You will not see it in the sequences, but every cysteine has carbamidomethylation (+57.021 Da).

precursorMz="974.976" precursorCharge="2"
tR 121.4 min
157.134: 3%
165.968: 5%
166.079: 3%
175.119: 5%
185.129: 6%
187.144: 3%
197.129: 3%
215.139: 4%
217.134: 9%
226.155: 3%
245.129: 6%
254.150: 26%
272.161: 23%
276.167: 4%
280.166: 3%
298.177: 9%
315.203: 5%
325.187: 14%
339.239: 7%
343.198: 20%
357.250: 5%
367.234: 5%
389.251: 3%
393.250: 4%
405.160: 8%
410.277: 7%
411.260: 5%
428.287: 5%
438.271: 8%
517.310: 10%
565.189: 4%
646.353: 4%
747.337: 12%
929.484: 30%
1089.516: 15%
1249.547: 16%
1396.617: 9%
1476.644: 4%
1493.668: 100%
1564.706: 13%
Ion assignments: 175.12 = y1, 276.17 = y2, 389.25 = y3, 517.31 = y4, 646.35 = y5, 929.48 = y7, 1089.52 = y8, 1249.55 = y9, 1396.62 = y10, 1493.67 = y11, 747.34 = y11^2+, 1564.71 = y12, 272.16 = b3, 1476.64 = y11-17, 254.15 = b3-18, 367.23 = b4-18, 438.27 = b5-18, 157.13 = internal LA-28, 185.13 = internal LA, 187.14 = internal TL-28, 197.13 = internal TL-18, 215.14 = internal TL, 217.13 = internal PF-28, 245.13 = internal PF, 325.19 = internal QLT-18, 343.20 = internal QLT, 405.16 = internal PFC, 565.19 = internal PFCC
Peptide: LGTLAPFCCPWEQLTR (prob. 0.99)
PTMs: only the fixed ones
Molecular formula: C87H133N23O24S2
Share of listed intensity explained: 86%
Bond coverage: 12 of 15
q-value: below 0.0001
Observed mass: 1947.937 Da
Residues the ladder does not order: L1-T3, P10-W11

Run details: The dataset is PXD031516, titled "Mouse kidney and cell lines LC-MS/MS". The specimen is from Mus musculus. The digestion used trypsin. Fragmentation method: HCD.